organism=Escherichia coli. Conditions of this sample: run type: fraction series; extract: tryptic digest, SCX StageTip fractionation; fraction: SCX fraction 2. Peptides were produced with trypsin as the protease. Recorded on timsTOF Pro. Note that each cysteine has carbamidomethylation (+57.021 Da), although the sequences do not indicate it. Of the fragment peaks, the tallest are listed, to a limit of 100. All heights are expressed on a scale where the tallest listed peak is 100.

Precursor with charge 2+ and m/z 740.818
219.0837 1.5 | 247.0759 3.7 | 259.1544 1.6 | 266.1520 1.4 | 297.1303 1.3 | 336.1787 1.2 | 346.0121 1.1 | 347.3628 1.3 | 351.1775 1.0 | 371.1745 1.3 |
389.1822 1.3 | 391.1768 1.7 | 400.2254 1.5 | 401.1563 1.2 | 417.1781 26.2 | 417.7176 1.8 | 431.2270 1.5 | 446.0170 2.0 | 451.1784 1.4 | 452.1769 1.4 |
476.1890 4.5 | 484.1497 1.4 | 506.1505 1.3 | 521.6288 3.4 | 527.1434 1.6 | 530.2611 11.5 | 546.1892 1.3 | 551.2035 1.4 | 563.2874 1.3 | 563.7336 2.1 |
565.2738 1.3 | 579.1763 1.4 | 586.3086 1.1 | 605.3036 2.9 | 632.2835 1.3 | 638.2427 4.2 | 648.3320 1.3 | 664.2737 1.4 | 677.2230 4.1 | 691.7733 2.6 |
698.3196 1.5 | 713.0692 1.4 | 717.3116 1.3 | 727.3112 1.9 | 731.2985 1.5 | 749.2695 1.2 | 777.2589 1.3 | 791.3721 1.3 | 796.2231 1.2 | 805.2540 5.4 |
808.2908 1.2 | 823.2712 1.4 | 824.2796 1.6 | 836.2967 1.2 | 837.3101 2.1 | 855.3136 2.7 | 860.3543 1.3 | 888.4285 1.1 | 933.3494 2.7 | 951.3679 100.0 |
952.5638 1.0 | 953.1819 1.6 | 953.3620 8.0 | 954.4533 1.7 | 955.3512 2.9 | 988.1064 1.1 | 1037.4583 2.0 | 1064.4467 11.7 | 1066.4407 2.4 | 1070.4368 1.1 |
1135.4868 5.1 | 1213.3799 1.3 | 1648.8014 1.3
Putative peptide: DMVAIPSESCDEK
Estimated probability: 0.99
PTMs: only the fixed ones | Bonds covered: 7 of 12 | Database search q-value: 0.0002 | Protein match: Uncharacterized protein YgeY (ygeY, P65809) | Position in protein: 27-39 | Taxon: Escherichia coli | Observed mass: 1479.621 Da
Annotated peaks: 247.0759 b2, 389.1822 a4, 391.1768 y3, 417.1781 b4, 476.1890 y8++, 530.2611 b5, 551.2035 y4, 638.2427 y5, 749.2695 y6-H2O, 836.2967 y7-H2O, 933.3494 y8-H2O, 951.3679 y8, 1064.4467 y9, 1135.4868 y10